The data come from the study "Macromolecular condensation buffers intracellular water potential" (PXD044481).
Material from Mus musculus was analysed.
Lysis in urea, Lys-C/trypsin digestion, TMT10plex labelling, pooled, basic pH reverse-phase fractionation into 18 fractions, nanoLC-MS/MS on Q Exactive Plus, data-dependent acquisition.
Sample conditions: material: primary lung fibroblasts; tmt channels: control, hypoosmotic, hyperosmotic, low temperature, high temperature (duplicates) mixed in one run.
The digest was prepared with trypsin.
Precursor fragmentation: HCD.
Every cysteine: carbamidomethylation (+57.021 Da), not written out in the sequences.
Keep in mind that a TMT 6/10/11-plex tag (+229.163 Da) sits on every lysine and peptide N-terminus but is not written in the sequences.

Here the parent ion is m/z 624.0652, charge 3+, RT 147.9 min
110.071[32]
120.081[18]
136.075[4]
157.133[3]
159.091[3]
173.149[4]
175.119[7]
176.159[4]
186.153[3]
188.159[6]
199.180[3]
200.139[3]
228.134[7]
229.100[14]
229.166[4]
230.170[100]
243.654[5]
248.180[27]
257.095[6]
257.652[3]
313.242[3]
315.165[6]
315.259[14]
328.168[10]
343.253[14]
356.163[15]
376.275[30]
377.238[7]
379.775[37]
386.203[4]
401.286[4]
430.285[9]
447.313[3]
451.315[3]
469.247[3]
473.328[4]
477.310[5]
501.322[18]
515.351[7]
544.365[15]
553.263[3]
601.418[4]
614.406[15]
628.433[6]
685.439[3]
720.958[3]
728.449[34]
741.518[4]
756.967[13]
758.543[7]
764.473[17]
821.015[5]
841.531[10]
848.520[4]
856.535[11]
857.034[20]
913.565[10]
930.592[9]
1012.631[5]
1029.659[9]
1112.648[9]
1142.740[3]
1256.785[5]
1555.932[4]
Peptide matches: {"ISALNIVGDLLRK": "very strong, 99%"}
Modifications: only the fixed ones | Monoisotopic mass: 1869.1817 Da | Intensity explained: 58% | Backbone bonds with an ion: 9 of 12 | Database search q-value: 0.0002 | Observed mass: 1869.174 Da
Peaks accounted for: [(200.139, "internal LN-CO"), (228.134, "internal LN"), (230.170, "cleaved tag"), (315.259, "a1"), (343.253, "b1"), (376.275, "y1"), (379.775, "y4 2+"), (386.203, "internal SALN"), (430.285, "b2"), (473.328, "a3"), (501.322, "b3"), (515.351, "y2-NH3"), (614.406, "b4"), (628.433, "y3-NH3"), (685.439, "y10 2+"), (720.958, "y11 2+"), (728.449, "b5"), (741.518, "y4-NH3"), (758.543, "y4"), (764.473, "y12 2+"), (841.531, "b6"), (913.565, "y6-NH3"), (930.592, "y6"), (1012.631, "y7-NH3"), (1029.659, "y7"), (1112.648, "b9"), (1142.740, "y8"), (1256.785, "y9")]